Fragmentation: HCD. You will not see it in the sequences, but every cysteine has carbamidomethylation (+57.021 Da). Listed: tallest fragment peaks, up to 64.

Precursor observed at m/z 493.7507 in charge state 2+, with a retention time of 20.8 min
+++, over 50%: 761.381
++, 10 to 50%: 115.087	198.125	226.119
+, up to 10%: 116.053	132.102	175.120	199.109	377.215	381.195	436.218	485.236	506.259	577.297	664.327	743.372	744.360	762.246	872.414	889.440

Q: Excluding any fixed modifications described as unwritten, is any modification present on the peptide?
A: None.

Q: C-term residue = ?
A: Arginine, R.

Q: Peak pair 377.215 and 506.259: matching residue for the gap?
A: Gap of 129.044 observed, consistent with residue mass 129.043 for glutamate (E).

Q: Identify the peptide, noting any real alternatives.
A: PQPSAETTR [99%]

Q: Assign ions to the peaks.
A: y1 = 175.120 | a2 = 198.125 | b2 = 226.119 | y3 = 377.215 | y7++ = 381.195 | y8-H2O++ = 436.218 | p-NH3++ = 485.236 | y4 = 506.259 | y5 = 577.297 | y6 = 664.327 | y7-H2O = 743.372 | y7-NH3 = 744.360 | y7 = 761.381 | y8-NH3 = 872.414 | y8 = 889.440